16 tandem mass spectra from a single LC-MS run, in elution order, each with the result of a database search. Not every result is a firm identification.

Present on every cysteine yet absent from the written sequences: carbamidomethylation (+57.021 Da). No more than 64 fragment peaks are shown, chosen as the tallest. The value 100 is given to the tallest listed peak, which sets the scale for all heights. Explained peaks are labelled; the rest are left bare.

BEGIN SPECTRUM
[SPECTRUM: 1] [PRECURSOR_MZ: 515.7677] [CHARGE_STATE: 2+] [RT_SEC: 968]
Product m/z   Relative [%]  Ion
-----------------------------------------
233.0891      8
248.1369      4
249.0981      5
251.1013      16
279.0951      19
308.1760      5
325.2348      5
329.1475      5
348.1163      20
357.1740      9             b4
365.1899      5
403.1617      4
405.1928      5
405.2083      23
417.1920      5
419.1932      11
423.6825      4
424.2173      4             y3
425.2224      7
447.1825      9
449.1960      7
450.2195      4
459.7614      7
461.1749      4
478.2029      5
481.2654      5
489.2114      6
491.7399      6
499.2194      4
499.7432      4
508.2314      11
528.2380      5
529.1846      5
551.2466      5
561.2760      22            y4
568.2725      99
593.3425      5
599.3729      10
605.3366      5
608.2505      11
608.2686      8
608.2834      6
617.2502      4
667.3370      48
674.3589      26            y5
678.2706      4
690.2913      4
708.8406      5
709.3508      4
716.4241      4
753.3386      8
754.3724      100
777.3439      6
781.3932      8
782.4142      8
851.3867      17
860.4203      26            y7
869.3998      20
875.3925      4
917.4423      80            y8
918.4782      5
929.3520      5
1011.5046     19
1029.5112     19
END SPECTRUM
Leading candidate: IGAN(+0.98)IHNYK (firm)
Calculated monoisotopic mass: 1029.5243 Da | Precursor error: -3.4 ppm | Matched intensity: 20% | Source protein: L-glutamate gamma-semialdehyde dehydrogenase (SAMN05444388_101152, A0A1M5FX64) | Residues: 277-285

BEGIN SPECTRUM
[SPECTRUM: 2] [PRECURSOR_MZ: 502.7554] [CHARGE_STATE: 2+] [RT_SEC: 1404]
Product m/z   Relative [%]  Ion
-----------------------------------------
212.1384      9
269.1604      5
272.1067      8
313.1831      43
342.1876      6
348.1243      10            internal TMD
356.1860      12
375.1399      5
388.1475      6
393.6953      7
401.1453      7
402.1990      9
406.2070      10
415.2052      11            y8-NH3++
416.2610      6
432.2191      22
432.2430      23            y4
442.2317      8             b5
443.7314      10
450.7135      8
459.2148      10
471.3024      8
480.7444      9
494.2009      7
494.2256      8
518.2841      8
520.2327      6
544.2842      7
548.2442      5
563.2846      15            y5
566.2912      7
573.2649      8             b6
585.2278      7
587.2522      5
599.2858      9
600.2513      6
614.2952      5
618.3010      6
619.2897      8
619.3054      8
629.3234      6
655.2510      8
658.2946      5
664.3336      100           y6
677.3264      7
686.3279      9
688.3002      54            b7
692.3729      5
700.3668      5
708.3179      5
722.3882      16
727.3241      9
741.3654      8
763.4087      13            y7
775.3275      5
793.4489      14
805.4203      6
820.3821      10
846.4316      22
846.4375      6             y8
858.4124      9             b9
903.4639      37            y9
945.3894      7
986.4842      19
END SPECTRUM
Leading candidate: TGT(-18.01)VTMDVAK (good)
Calculated monoisotopic mass: 1003.5008 Da | Precursor error: -4.6 ppm | Matched intensity: 39% | Source protein: Large ribosomal subunit protein uL1 (rplA, A5FIJ0) | Residues: 142-151

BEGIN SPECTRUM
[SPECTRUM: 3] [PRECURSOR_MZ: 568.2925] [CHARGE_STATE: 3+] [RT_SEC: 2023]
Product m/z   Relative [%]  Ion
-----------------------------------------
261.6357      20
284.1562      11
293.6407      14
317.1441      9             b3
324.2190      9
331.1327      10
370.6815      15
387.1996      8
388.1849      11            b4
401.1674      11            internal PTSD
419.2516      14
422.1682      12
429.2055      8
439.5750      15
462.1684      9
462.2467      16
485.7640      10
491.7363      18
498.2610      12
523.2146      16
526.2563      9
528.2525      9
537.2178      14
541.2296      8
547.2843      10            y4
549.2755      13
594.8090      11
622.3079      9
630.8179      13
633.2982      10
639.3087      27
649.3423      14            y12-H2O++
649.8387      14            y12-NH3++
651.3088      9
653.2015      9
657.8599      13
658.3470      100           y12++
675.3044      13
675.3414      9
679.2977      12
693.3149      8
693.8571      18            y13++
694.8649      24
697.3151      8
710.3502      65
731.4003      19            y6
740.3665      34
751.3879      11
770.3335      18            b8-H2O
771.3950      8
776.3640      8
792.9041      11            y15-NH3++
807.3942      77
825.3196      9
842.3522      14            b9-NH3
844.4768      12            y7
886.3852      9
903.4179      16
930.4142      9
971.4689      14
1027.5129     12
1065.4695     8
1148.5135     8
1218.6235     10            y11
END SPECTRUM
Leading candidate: TTNAPTSDALALEN(+0.98)RK (fair)

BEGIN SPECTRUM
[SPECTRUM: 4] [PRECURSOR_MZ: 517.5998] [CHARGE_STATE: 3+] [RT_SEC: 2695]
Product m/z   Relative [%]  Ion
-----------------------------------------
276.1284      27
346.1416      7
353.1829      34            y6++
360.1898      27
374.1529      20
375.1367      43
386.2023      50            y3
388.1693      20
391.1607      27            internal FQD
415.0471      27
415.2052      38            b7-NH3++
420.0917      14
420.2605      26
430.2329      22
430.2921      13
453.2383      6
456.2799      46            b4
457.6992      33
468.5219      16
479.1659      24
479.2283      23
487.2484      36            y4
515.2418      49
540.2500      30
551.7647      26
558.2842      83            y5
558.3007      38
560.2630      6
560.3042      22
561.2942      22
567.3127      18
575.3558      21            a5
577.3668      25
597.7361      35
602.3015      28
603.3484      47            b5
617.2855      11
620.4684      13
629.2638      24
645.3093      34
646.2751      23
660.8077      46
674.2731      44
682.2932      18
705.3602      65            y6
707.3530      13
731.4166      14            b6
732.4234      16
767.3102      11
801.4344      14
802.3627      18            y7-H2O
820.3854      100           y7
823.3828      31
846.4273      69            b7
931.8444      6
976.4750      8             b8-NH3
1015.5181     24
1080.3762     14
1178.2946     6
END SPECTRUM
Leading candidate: KVVEFQDFATE(-18.01)QK (tentative) or KVVEFQDFAT(-18.01)EQK (tentative)
Same sequence; the site is what is uncertain.
Source protein: Large ribosomal subunit protein uL3 (rplC, A5FMY1) | Residues: 78-90

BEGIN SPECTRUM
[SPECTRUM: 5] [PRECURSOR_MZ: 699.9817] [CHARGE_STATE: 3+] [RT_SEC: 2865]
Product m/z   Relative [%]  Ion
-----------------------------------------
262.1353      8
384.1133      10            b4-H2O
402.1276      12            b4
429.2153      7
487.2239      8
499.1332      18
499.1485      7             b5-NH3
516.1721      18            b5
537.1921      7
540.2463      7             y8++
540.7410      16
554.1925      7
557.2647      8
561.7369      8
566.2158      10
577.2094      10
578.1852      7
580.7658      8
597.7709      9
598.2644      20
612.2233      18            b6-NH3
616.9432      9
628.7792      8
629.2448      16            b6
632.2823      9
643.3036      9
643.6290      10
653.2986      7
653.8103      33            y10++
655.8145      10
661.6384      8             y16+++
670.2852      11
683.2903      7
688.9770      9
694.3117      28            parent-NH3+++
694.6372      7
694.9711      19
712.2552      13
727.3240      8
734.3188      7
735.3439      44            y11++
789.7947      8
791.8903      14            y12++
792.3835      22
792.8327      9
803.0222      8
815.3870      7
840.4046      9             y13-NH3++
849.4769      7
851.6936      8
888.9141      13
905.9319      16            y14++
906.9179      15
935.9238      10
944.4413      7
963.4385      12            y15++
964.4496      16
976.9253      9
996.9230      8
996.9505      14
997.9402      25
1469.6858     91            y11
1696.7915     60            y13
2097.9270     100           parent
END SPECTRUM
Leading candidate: DGN(+0.98)NNLYINHQFNYENK (good)
Calculated monoisotopic mass: 2096.9188 Da | Precursor error: +2.1 ppm | Matched intensity: 51% | Source protein: Putative porin (SAMN05444388_11364, A0A1M5UA42) | Residues: 269-285

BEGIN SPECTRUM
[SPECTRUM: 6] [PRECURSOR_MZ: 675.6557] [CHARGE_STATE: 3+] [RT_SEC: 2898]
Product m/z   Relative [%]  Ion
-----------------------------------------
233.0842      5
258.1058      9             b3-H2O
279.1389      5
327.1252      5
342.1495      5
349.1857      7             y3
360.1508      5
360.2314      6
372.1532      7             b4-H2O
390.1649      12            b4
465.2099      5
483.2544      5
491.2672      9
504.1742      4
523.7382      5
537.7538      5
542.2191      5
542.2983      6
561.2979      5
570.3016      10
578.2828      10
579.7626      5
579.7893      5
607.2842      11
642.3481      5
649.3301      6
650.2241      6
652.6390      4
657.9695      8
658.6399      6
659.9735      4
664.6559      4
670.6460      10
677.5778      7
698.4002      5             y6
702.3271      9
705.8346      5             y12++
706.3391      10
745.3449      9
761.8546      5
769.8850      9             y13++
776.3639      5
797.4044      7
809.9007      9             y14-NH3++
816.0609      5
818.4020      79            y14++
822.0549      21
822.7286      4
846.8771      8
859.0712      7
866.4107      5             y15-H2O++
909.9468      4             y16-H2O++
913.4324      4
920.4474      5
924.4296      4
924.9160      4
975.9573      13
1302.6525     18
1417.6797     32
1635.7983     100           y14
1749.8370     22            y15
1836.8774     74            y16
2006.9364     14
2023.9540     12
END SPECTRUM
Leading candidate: STSNPQDMHESILHVMAK (good)
Calculated monoisotopic mass: 2023.9455 Da | Precursor error: -0.1 ppm | Matched intensity: 48% | Source protein: tRNA-2-methylthio-N(6)-dimethylallyladenosine synthase (miaB, A5FIU2) | Residues: 271-288

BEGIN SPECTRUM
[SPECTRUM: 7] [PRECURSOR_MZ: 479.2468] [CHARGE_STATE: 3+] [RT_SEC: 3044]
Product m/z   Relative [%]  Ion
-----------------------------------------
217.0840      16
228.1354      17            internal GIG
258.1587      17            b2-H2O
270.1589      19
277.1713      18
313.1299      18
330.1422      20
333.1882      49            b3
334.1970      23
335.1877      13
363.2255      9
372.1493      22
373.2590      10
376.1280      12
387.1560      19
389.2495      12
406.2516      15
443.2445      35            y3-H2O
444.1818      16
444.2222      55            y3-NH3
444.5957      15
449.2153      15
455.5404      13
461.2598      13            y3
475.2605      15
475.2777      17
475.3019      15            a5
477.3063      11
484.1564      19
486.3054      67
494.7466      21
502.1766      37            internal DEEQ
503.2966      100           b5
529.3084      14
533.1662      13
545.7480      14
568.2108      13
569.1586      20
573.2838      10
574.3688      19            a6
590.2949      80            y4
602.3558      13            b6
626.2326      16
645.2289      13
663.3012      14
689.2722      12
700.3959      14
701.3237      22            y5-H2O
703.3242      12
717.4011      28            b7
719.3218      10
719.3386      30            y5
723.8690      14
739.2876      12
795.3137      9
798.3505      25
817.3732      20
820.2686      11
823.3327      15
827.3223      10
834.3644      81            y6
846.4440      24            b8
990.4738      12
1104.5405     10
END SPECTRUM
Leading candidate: KFGIGVDEEQWK (firm)
Calculated monoisotopic mass: 1434.7143 Da | Precursor error: +2.9 ppm | Matched intensity: 46%

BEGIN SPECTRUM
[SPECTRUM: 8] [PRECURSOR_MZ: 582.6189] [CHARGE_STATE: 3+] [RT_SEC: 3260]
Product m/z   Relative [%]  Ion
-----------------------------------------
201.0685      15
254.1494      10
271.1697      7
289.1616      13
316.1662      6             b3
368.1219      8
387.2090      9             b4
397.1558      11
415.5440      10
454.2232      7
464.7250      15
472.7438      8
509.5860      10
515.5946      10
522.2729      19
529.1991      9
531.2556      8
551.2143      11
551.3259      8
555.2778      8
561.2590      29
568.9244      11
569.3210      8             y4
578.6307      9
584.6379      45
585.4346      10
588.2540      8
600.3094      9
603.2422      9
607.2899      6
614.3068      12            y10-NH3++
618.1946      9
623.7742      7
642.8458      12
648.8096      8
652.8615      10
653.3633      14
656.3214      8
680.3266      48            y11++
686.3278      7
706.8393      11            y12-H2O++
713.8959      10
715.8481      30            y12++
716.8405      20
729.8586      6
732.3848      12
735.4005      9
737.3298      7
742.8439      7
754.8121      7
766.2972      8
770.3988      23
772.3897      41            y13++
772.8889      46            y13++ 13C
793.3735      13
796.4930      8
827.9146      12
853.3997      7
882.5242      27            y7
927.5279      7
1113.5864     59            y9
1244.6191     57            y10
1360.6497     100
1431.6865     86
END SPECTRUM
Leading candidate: AMLAN(+0.98)MACSLIEHKR (good)
Calculated monoisotopic mass: 1744.8423 Da | Precursor error: -4.2 ppm | Matched intensity: 32% | Source protein: Large ribosomal subunit protein bL17 (rplQ, A5FN14) | Residues: 19-33

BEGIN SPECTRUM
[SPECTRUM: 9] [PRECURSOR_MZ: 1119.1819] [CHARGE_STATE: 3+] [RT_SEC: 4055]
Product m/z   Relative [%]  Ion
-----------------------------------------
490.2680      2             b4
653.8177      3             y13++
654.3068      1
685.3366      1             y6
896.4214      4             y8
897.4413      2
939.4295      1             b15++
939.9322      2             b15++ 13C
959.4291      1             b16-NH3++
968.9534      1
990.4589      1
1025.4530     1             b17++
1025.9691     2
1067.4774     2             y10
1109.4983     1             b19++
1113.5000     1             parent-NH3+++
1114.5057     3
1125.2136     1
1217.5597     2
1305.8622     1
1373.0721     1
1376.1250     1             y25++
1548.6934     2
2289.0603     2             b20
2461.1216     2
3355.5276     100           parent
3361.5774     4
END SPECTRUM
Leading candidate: LNYVN(+0.98)QNYKDYSQFVGDPAAGNPNNFYGGK (tentative) or LNYVNQN(+0.98)YKDYSQFVGDPAAGNPNNFYGGK (speculative) or LNYVNQNYKDYSQ(+0.98)FVGDPAAGNPNNFYGGK (speculative) or LN(+0.98)YVNQNYKDYSQFVGDPAAGNPNNFYGGK (speculative)
Same sequence; the site is what is uncertain.

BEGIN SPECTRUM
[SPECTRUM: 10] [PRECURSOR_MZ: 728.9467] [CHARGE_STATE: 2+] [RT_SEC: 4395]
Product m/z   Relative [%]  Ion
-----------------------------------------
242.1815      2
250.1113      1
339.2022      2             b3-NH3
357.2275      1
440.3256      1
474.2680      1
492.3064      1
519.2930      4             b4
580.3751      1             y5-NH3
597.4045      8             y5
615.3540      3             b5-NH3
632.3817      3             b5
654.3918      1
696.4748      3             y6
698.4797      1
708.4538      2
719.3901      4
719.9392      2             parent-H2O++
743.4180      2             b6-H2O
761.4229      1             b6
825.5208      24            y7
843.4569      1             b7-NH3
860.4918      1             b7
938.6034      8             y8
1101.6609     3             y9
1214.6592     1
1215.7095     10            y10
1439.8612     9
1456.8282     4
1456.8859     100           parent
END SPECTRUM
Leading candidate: KLNYIEVPLLVR (firm)
Calculated monoisotopic mass: 1455.8813 Da | Precursor error: -1.7 ppm | Matched intensity: 85%

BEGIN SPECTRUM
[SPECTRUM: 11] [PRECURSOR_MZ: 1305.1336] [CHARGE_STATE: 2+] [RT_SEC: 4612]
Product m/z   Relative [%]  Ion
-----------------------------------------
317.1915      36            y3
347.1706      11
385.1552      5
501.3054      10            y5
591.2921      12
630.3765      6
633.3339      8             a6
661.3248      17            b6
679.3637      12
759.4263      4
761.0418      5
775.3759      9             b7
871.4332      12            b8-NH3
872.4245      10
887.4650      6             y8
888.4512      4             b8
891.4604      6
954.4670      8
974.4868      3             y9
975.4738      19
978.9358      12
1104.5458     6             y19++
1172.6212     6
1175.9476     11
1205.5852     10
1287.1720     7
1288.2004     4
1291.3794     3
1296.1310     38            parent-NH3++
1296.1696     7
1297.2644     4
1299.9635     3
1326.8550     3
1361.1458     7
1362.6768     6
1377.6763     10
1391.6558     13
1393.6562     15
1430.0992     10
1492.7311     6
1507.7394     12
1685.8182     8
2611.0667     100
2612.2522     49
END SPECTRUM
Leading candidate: ANTNFLNLQTTWTESEEQIAAAR selected as M+1 (fair) or ANTNFLNLQTTWTESEEQ(+0.98)IAAAR (speculative)
The 1 Da shift has two readings: isotope or deamidation.

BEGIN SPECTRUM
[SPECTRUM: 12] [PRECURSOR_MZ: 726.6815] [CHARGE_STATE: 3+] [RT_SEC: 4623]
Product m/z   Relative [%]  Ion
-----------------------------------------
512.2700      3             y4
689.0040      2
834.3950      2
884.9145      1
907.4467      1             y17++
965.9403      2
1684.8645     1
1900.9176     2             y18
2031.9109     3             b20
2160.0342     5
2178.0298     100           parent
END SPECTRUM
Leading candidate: GGYSESPLGTPALALVDTYTK, carrying a calcium ion in place of two protons (+37.947 Da) at an undetermined site (tentative)

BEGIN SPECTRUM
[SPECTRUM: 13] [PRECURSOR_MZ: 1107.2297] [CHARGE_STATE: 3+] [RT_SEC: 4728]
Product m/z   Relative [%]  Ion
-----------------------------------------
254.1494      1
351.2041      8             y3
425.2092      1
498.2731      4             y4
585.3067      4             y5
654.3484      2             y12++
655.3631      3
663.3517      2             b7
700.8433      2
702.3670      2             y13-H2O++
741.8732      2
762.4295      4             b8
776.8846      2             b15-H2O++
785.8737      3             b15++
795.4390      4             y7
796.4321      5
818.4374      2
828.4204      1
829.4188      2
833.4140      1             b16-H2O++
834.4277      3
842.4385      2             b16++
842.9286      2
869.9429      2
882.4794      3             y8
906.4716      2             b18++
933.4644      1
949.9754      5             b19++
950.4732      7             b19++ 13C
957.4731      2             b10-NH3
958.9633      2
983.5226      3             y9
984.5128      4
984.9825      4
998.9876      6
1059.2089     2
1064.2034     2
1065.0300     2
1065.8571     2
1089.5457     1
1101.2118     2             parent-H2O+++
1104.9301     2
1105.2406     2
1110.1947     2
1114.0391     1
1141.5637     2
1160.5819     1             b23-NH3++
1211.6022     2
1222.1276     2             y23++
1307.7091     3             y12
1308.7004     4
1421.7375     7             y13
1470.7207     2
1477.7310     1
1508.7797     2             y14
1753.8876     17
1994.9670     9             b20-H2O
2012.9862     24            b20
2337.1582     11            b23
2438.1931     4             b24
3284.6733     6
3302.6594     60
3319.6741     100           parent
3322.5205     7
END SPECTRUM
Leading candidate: GLAHVANVDPFYNTALAGSNPNLTSPLSFGFK (good)
Calculated monoisotopic mass: 3318.6673 Da | Precursor error: -0.0 ppm | Matched intensity: 58%

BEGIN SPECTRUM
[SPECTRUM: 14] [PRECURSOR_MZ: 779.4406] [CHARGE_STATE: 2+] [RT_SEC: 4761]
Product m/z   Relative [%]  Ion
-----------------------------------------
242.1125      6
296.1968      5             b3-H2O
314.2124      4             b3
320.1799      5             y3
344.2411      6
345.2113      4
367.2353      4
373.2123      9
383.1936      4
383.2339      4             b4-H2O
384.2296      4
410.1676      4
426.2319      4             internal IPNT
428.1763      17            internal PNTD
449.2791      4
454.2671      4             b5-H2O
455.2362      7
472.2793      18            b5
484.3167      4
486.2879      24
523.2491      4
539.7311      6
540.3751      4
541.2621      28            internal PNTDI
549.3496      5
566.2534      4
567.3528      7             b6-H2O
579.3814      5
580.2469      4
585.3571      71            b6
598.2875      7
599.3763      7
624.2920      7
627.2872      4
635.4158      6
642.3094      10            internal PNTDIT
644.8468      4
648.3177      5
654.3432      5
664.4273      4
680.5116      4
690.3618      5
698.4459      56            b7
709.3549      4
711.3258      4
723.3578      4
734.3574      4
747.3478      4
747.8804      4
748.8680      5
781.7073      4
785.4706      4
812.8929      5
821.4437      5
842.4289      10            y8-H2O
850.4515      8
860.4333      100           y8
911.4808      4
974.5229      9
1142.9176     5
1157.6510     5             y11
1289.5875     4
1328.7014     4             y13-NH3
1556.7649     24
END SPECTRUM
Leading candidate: LVTSALIPNTDITSL (good)
Calculated monoisotopic mass: 1556.8661 Da | Precursor error: +0.3 ppm | Matched intensity: 57% | Source protein: Uncharacterized conserved protein (SAMN05444388_11022, A0A1M5SJA8) | Residues: 133-147

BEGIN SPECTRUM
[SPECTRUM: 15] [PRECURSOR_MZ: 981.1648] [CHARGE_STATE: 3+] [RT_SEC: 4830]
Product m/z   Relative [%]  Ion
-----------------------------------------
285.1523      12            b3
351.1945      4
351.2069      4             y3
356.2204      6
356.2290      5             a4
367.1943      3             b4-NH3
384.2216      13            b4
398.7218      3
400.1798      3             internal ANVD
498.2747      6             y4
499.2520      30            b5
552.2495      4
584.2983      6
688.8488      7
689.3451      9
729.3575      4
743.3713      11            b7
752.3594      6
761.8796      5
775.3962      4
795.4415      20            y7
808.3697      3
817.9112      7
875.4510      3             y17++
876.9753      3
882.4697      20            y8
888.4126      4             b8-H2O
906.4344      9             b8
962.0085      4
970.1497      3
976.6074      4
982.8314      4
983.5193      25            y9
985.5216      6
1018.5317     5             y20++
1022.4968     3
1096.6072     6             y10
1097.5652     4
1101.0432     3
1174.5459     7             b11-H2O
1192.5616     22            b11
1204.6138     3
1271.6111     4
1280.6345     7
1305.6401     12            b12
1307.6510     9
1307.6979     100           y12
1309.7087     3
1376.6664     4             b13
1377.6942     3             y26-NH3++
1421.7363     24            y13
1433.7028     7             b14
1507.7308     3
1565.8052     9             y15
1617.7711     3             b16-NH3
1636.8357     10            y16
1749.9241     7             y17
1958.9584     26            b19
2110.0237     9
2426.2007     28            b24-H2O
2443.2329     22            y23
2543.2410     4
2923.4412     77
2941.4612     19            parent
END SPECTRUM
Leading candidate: VANVDPFYNTALAGSNPNLTSPLSFGFK (firm)
Calculated monoisotopic mass: 2940.4658 Da | Precursor error: +2.3 ppm | Matched intensity: 69%

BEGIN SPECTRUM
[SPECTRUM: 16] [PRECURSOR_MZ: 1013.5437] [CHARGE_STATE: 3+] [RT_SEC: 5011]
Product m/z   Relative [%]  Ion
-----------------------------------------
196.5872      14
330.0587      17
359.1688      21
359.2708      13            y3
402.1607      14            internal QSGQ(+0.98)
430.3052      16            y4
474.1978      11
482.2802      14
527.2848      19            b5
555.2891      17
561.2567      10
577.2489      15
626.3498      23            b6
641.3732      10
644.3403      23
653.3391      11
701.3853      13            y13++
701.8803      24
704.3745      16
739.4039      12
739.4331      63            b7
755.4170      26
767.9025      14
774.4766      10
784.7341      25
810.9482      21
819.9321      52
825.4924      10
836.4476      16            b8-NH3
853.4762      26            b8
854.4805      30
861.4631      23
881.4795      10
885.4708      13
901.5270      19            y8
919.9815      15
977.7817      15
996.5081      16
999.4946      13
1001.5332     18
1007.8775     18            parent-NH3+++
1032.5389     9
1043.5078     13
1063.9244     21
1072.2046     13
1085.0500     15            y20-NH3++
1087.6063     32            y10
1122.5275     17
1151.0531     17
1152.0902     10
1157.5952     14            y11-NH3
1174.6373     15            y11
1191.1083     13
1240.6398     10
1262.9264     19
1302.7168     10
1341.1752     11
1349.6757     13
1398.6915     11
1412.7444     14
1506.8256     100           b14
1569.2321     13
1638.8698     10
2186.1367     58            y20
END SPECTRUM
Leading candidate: VALQDVINPLTNEVMVQSGQ(+0.98)QITEAIVK (fair) or VALQDVINPLTNEVMVQSGQQ(+0.98)ITEAIVK (speculative)
Same sequence; the site is what is uncertain.
Source protein: DNA-directed RNA polymerase subunit beta' (rpoC, A5FIJ4) | Residues: 858-885

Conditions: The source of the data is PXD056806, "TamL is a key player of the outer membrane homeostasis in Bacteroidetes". The sample analysed here came from Flavobacterium johnsoniae. Conditions of this sample: medium: CYE medium. Peptides were generated by digestion with trypsin. The experiment used timsTOF Pro as its mass spectrometer.